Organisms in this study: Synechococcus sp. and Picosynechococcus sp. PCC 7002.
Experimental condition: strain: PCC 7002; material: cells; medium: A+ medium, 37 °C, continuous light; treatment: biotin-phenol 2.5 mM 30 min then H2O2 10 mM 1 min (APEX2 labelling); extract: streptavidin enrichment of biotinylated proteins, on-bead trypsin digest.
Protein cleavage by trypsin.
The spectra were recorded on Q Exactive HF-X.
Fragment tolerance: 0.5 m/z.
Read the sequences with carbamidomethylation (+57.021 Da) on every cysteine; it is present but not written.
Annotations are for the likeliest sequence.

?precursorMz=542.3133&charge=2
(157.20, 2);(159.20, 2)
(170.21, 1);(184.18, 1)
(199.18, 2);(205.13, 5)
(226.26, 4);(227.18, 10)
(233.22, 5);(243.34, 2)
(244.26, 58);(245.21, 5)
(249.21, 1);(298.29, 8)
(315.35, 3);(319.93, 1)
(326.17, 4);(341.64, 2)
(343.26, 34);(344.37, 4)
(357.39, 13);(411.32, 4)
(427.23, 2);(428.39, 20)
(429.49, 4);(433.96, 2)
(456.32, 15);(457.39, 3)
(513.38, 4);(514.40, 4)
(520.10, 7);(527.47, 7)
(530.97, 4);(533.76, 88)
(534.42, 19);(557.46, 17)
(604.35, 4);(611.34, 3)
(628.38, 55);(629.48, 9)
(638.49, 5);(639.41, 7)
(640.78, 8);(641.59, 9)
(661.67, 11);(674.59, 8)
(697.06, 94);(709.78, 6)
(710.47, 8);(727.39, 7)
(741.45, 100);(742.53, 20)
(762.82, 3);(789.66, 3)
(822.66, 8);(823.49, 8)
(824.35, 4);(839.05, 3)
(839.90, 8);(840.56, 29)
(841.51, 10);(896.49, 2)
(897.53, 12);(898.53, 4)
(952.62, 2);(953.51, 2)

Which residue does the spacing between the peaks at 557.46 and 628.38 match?
The step is 70.92; alanine (A) has residue mass 71.04 and matches it.

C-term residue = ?
It is lysine (K).

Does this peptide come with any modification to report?
Negative.

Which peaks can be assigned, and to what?
ion	m/z
y2 +PK	244.26
y3 +L	357.39
y4 +A	428.39
y5 +E	557.46
y6 +A	628.38
y7 +L	741.45
y9 +GV	897.53
b3 +WGV	343.26
b4 +L	456.32
b5 +A	527.47
b7 +EA	727.39
y4-NH3	411.32
y6-NH3	611.34
b6-H2O	638.49
a3	315.35
y2-NH3 or b2-NH3	227.18
y8-NH3 or b8-NH3	823.49
y8 or b8	840.56
precursor-H2O++	533.76
y4 isotope	429.49
b4 isotope	457.39
y6 isotope	629.48
y7 isotope	742.53
y9 isotope	898.53

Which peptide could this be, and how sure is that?
WGVLAEALPK (prob. 0.99)

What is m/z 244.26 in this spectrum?
The peak at m/z 244.26 is y2: the last 2 residues (PK), charge 1+.

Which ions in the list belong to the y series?
y2, y3, y4, y5, y6, y7 and y9.

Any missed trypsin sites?
None present.

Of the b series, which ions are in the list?
b3, b4, b5 and b7.